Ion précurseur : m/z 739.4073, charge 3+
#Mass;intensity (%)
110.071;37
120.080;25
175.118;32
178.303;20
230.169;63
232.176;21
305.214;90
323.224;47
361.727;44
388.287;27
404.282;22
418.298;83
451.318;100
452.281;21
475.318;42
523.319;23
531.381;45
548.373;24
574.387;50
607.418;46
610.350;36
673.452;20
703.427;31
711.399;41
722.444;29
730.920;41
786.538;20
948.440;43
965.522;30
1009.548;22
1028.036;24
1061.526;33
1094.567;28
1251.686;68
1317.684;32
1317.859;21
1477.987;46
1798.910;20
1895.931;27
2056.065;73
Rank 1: [TMTpro]-LGVEFDEITADDRK[TMTpro] - 0.99
Elemental formula: C85[13C]14H160N20[15N]4O32
Monoisotopic mass: 2215.1982 Da
Precursor error: +0.9 ppm
Matched intensity: 46%
Backbone bonds with an ion: 10 of 13
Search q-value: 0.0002
Protein match: Fatty acid-binding protein, adipocyte (Fabp4, P04117)
Neutral mass: 2215.200 Da
Residues the ladder does not order: F5-D6, T9-D11
Peak assignments: imm F = 120.080 | intact tag = 305.214 | y3^2+ = 361.727 | b1 = 418.298 | y1 = 451.318 | b2 = 475.318 | b3 = 574.387 | y2 = 607.418 | b4 = 703.427 | y3 = 722.444 | b6 = 965.522 | y6 = 1009.548 | b7 = 1094.567 | y8 = 1251.686 | y13 = 1798.910

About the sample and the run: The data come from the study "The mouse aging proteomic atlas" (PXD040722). Sample species: Mus musculus. Conditions of this sample: strain: C57BL/6J; genotype: wild type; mixed in run: ages 6, 15, 24 and 30 months. Digestion was done with trypsin. Data acquired on Orbitrap Fusion Lumos.